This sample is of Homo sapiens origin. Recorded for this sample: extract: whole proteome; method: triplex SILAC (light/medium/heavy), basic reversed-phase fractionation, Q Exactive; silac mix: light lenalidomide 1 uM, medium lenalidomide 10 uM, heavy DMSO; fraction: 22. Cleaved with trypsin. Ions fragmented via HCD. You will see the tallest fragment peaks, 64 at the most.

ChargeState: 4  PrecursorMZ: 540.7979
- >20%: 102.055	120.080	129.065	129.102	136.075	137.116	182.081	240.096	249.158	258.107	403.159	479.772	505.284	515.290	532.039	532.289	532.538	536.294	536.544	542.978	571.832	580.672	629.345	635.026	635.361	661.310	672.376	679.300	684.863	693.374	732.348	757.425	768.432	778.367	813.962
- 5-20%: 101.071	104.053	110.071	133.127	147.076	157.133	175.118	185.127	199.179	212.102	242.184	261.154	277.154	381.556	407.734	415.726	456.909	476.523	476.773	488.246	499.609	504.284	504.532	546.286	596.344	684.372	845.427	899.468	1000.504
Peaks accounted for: {"175.118": "y1 +R", "415.726": "y6^2", "479.772": "y7^2 +K", "515.290": "y8^2 +A", "571.832": "y9^2 +L", "381.556": "y9^3", "629.345": "y10^2 +D", "693.374": "y11^2 +Q", "757.425": "y12^2 +K", "505.284": "y12^3", "813.962": "y13^2 +L", "542.978": "y13^3", "580.672": "y14^3 +I", "635.026": "y15^3 +Y", "476.523": "y15^4", "258.107": "b2 +EQ", "684.372": "y5-NH3", "684.863": "y11-NH3^2", "240.096": "b2-H2O", "403.159": "b3-H2O", "1000.504": "b8-H2O", "102.055": "a1", "536.294": "precursor-H2O^4", "536.544": "precursor-NH3^4", "157.133": "int LA-CO", "185.127": "int LA", "242.184": "int LK", "249.158": "int YI-CO", "277.154": "int YI", "101.071": "immonium Q", "136.075": "immonium Y", "476.773": "y15^4 iso1", "635.361": "y15^3 iso1"}
Potential peptides:
1. EQYILKQDLAKEEIQRR	secure, 99%
Modifications: none
Formula: C94H158N28O30
Calculated mass: 2159.1699 Da
Bond coverage: 11 of 16